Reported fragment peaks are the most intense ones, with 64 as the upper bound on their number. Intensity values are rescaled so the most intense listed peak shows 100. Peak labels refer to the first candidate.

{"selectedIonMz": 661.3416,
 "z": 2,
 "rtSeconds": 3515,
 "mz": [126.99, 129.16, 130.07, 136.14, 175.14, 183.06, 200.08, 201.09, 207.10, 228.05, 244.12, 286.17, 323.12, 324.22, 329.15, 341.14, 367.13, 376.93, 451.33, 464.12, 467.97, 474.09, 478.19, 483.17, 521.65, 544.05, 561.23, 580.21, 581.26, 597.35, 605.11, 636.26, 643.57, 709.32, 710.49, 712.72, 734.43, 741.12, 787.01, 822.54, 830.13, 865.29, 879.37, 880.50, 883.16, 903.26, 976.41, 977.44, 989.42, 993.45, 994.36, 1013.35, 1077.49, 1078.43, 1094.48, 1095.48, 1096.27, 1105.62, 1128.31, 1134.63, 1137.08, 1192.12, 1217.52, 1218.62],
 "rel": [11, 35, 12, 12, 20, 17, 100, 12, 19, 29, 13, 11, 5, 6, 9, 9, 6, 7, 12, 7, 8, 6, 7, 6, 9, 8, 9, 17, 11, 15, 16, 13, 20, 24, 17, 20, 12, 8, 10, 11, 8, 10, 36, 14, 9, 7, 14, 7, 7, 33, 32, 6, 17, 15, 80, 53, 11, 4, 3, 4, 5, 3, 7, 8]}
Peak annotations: 136.14 immonium Y; 175.14 y1; 200.08 a2; 228.05 b2; 329.15 b3; 451.33 y3; 483.17 b5-17; 580.21 y4; 709.32 y5; 879.37 y7; 880.50 y7 13C; 976.41 y8-17; 977.44 y8-17 13C; 993.45 y8; 1077.49 y9-17; 1078.43 y9-17 13C; 1094.48 y9; 1095.48 y9 13C
Sequence: NLTNGLEEYIR, probability 0.99
Backbone bonds with an ion: 7 of 10

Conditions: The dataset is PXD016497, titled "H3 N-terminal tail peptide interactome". The sample was taken from Xenopus laevis. Conditions of this sample: material: egg extract; extract: biotinylated H3.3 N-terminal tail peptide pull-down, streptavidin beads. Protease for the digest: trypsin. Fragmentation by HCD; spectra measured on Orbitrap Fusion. Expect fragment mass errors of up to 0.5 m/z.